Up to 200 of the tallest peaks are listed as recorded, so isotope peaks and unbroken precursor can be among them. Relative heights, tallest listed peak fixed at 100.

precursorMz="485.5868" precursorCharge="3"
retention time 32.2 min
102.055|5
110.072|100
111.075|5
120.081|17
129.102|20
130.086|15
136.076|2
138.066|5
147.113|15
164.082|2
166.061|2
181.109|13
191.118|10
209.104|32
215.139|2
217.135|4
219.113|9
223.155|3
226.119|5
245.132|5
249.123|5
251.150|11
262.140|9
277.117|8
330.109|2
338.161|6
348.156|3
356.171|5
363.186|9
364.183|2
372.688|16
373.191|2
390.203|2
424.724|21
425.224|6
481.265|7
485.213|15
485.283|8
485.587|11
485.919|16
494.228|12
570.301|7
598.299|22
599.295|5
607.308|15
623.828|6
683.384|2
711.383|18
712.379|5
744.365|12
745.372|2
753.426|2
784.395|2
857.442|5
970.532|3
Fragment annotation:
147.113: y1
262.140: y2
363.186: y3
494.228: y4
607.308: y5
744.365: y6
372.688: y6++
970.532: y8
623.828: y10++
209.104: b2
356.171: b3
598.299: b5
711.383: b6
424.724: b7++
481.265: b8++
129.102: y1-H2O
130.086: y1-NH3
338.161: b3-H2O
181.109: a2
570.301: a5
683.384: a6
485.587: p+++
191.118: internal-AF-CO
217.135: internal-LM-CO
219.113: internal-AF
223.155: internal-IH-CO
245.132: internal-LM
249.123: internal-FE-CO
251.150: internal-IH
277.117: internal-FE
348.156: internal-AFE
390.203: internal-FEI
102.055: Imm-E
110.072: Imm-H
120.081: Imm-F
111.075: Imm-H 13C
373.191: y6++ 13C
425.224: b7++ 13C
485.919: p+++ 13C
745.372: y6 13C
Shortlist:
1. HAFEIIHLMTDK: 99%
Modified residues: none
Chemical formula: C66H103N17O18S
Calculated mass: 1453.7388 Da
Precursor mass error: -0.1 ppm
Matched intensity: 88%
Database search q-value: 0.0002
From protein: 40S ribosomal protein S5, putative (BN1205_102420, B9PPE8)
Protein's organism: Toxoplasma gondii
Measured neutral mass: 1453.739 Da
Order not fixed by the main ion series: H1-A2

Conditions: Sample: Toxoplasma gondii RH. Recorded for this sample: strain: RH Δku80 TATi; material: tachyzoites; treatment: biotin; dose: 150 µM; time: 24 h; medium: ED1 medium in human foreskin fibroblasts; extract: streptavidin pulldown. Protease: trypsin. For these measurements the instrument was Q Exactive.